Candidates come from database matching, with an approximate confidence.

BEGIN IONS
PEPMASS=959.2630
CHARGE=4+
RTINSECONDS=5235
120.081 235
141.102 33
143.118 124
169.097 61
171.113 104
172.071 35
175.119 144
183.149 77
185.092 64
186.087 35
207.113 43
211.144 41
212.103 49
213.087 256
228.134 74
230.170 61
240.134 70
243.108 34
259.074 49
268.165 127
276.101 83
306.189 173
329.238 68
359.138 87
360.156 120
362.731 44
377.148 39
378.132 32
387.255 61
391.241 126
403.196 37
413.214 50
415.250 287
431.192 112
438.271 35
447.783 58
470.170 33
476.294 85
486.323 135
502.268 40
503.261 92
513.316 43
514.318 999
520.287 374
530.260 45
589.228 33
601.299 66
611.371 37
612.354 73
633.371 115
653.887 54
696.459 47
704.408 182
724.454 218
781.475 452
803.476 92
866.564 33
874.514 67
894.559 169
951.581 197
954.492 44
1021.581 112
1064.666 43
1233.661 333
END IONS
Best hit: [TMT6plex]-GGAVPIGIGIGNADITEM[Oxidation]QTISFIPDFAVAIPTFR (0.90)
PTMs: a TMT 6/10/11-plex tag on the N-terminus and oxidation on M18 | Formula: C172[13C]4H278N41[15N]O51S | Monoisotopic mass: 3833.0276 Da | Precursor error: -1.2 ppm | Explained intensity: 83% | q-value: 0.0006 | Source protein: Collagen alpha-3(VI) chain (COL6A3, P12111) | Location: 1158-1192 | Organism: Homo sapiens | Neutral mass: 3833.023 Da
Identified fragments: immonium F = 120.08, int. AV-CO = 143.12, int. AV = 171.11, int. GN = 172.07, y1+ = 175.12, int. PI-CO = 183.15, int. PD-CO = 185.09, int. NA = 186.09, int. PI = 211.14, int. PD = 213.09, int. GAV = 228.13, intact tag = 230.17, int. GNA = 243.11, int. AVP = 268.17, int. M[Oxidation]Q = 276.10, int. M[Oxidation]QT-H2O = 359.14, int. PDF = 360.16, int. M[Oxidation]QT = 377.15, int. TEM[Oxidation] = 378.13, a3+ = 387.26, b3+ = 415.25, int. PDFA = 431.19, int. PIGIG = 438.27, a4+ = 486.32, y4-NH3+ = 503.26, b4+ = 514.32, y4+ = 520.29, int. PDFAV = 530.26, int. PDFAVA = 601.30, b5+ = 611.37, y5+ = 633.37, a6+ = 696.46, y6+ = 704.41, b6+ = 724.45, b7+ = 781.48, y7+ = 803.48, a8+ = 866.56, y8+ = 874.51, b8+ = 894.56, b9+ = 951.58, y9+ = 1021.58, b10+ = 1064.67, y11+ = 1233.66

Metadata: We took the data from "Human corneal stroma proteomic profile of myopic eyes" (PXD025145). The sample under study is from Homo sapiens. The sample: run type: fraction series; material: corneal stroma tissue (surgical lenticule); clinical group: myopia; tmt channels: low myopia (3 pools) and high myopia (3 pools); fraction: fraction 14. Cleaved with trypsin. Instrument: Q Exactive; fragmentation: HCD.